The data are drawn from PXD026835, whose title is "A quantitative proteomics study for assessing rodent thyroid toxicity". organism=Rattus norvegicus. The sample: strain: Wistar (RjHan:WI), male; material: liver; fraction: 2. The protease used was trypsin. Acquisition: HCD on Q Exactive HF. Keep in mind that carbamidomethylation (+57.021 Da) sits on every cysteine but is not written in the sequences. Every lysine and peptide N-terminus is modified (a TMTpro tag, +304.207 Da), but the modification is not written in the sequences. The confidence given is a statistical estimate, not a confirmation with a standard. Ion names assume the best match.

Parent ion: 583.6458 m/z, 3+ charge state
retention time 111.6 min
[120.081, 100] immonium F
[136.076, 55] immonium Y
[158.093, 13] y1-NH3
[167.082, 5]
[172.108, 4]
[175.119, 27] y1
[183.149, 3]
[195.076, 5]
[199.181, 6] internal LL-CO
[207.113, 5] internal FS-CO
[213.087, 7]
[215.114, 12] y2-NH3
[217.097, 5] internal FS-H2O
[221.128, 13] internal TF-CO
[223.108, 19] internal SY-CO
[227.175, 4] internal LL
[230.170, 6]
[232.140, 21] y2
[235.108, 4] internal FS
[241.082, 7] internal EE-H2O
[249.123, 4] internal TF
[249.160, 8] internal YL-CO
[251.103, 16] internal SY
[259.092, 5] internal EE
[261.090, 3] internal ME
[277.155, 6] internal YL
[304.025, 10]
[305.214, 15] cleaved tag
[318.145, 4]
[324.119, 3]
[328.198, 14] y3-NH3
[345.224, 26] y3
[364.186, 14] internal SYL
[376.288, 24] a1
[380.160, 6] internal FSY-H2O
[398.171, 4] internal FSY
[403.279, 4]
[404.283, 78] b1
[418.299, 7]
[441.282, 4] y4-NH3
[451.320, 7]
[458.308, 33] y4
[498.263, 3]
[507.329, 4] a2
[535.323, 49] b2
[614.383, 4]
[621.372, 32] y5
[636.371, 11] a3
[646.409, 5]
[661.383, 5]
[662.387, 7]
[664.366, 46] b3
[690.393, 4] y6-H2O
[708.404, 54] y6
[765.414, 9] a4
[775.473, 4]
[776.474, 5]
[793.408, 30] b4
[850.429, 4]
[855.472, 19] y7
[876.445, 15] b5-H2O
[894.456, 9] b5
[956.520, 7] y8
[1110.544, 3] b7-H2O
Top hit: VMEETFSYLLGR - 99%
Mods: only the fixed ones
Chemical formula: C73[13C]7H126N16[15N]2O23S
Monoisotopic mass: 1747.9139 Da
Error: +0.9 ppm
Explained intensity: 89%
Bond coverage: 11 of 11
Protein match: Arginase-1 (Arg1, P07824)
Residues: 211-222
Taxon: Rattus norvegicus
Precursor neutral mass: 1747.916 Da
Order not fixed by the main ion series: none